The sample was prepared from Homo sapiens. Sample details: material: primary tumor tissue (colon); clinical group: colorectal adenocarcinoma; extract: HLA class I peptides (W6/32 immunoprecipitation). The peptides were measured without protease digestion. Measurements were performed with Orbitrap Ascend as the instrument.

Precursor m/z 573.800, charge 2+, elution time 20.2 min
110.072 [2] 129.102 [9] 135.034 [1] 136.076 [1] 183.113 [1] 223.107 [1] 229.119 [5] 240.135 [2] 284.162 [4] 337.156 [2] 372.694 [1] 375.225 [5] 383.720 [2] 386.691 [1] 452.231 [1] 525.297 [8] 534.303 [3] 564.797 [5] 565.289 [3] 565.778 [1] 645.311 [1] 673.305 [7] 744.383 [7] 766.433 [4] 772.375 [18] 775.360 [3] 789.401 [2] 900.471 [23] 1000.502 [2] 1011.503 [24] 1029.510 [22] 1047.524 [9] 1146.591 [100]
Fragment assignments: 110.072 is H immonium | 136.076 is Y immonium | 223.107 is a2 | 229.119 is y2-18 | 337.156 is b5(2+) | 375.225 is y3 | 386.691 is b6(2+) | 564.797 is parent-18(2+) | 565.289 is parent-17(2+) | 645.311 is a5 | 673.305 is b5 | 744.383 is a6 | 772.375 is b6 | 900.471 is b7 | 1011.503 is b8-18 | 1029.510 is b8 | 1146.591 is parent
Suggested sequence: SYREHVKEV
Conf.: very high
Formula: C50H79N15O16
Theoretical neutral mass: 1145.5829 Da
Intensity explained: 81%
Organism: Homo sapiens